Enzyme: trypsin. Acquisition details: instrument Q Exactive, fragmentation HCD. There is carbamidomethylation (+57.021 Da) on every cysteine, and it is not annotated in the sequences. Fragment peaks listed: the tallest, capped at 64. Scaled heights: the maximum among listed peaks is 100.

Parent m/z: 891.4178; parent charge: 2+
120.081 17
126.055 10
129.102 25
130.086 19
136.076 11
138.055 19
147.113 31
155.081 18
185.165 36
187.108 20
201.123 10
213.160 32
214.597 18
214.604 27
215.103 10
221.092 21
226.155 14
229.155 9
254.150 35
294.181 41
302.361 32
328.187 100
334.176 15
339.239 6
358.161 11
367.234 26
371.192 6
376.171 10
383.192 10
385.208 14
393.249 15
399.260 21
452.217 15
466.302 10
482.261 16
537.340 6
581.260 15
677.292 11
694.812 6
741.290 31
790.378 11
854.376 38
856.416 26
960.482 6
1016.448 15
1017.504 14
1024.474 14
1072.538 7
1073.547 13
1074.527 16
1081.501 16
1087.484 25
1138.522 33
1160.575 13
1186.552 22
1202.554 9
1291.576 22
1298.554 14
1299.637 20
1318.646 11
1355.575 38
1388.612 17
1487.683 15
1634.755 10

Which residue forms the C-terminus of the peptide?
It is lysine (K).

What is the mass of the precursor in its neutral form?
Mass (neutral) 1780.821 Da, computed as (m/z − 1.00728) × 2.

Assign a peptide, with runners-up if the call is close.
VLDVGCGGGILCESM(ox)AK
Match confidence: confident, 99%

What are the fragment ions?
147.113 y1, 452.217 y4, 581.260 y5, 741.290 y6, 854.376 y7, 1024.474 y9, 1081.501 y10, 1138.522 y11, 1298.554 y12, 1355.575 y13, 213.160 b2, 328.187 b3, 129.102 y1-H2O, 130.086 y1-NH3, 201.123 y2-NH3, 677.292 y6-CH4SO, 790.378 y7-CH4SO, 960.482 y9-CH4SO, 1017.504 y10-CH4SO, 1074.527 y11-CH4SO, 1291.576 y13-CH4SO, 185.165 a2, 385.208 internal LDVG

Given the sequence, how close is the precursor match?
Calc. m/z 891.4152, error +3.0 ppm.

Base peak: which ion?
The ion at m/z 328.187 is b3, corresponding to the first 3 residues (VLD), charge 1+.

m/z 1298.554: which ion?
The peak at m/z 1298.554 is assigned to y12, which represents the last 12 residues (CGGGILCESMAK), charge 1+.